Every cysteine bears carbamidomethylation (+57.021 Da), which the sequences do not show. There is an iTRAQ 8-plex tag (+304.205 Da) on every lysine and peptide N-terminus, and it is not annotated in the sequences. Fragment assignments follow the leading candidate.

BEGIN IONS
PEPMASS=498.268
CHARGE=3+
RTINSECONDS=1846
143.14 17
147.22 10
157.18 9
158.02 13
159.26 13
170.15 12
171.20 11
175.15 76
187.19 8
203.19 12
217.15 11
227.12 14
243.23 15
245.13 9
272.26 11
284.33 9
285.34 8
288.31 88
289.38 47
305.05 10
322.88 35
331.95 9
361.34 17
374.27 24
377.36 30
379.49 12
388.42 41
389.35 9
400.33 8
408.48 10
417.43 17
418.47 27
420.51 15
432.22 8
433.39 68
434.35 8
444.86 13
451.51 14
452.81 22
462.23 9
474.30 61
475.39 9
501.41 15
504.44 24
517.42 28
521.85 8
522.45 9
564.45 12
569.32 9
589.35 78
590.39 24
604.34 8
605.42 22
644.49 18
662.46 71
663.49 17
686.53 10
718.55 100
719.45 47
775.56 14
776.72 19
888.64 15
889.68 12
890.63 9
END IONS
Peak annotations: y1 175.15 | y2 288.31 | y3 417.43 | y4 474.30 | y5 589.35 | y6 718.55 | y8^2 444.86 | b1 433.39 | b2 504.44 | b3 605.42 | b4 662.46 | b5 775.56 | b5^2 388.42 | b6^2 452.81 | y1-H2O 157.18 | y3-NH3 400.33 | y10-H2O^2 521.85 | b4-H2O 644.49 | b5-H2O^2 379.49 | b1 13C 434.35 | y4 13C 475.39 | y5 13C 590.39 | b4 13C 663.49 | y6 13C 719.45
Ranked matches:
1. QATGIEDGELR, 99%
Modifications: only the fixed ones | Calculated mass: 1491.7836 Da | Cleavages seen: 10 of 10 | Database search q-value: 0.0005

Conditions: The sample was prepared from Rattus rattus. Recorded for this sample: material: INS-1E insulinoma cells; strain: INS-1E. Proteins were proteolysed with trypsin. How were the spectra acquired? On LTQ Orbitrap Velos, using CID. Fragment tolerance: 0.5 m/z.